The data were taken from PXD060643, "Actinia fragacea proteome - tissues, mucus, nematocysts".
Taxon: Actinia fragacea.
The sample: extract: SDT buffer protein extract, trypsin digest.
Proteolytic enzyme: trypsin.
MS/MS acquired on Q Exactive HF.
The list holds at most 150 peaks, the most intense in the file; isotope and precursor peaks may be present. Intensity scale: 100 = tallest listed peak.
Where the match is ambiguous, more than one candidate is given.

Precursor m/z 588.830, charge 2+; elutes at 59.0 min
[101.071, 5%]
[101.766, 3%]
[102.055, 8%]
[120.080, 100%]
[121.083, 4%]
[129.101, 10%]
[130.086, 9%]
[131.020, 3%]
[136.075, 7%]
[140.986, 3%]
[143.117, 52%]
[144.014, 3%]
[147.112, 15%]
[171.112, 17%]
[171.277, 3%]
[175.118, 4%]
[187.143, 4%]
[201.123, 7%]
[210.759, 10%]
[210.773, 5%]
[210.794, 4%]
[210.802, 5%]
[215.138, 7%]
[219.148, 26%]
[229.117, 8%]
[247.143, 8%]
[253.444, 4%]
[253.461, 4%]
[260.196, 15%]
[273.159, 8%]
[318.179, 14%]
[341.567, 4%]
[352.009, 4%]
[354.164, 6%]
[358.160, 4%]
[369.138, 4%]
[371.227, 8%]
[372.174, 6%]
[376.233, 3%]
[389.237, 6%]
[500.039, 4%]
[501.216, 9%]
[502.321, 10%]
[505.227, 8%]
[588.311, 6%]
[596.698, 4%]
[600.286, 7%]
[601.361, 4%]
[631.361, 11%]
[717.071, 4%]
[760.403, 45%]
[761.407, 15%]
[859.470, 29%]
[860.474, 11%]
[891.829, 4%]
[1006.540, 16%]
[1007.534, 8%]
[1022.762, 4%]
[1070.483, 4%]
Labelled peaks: 147.11: y1, 260.20: y2, 389.24: y3, 502.32: y4, 631.36: y5, 760.40: y6, 859.47: y7, 1006.54: y8, 171.11: b2, 318.18: b3, 129.10: y1-H2O, 130.09: y1-NH3, 371.23: y3-H2O, 143.12: a2, 201.12: internal VE-CO, 219.15: internal FV-CO, 229.12: internal VE, 247.14: internal FV, 354.16: internal EEI-H2O, 358.16: internal VEE, 372.17: internal EEI, 501.22: internal EEIE, 505.23: internal FVEE, 102.06: imm. E, 120.08: imm. F, 121.08: imm. F+i, 761.41: y6+i, 860.47: y7+i
Putative IDs:
#1 GLFVEEIEIK (0.99)
Formula: C55H89N11O17
Calculated monoisotopic mass: 1175.6438 Da
Matched intensity: 76%
From protein: Lipoxygenase homology domain-containing protein 1-like (LOC116308302, A0A6P8J4E4)
Observed mass: 1175.645 Da
Order not fixed by the main ion series: G1-L2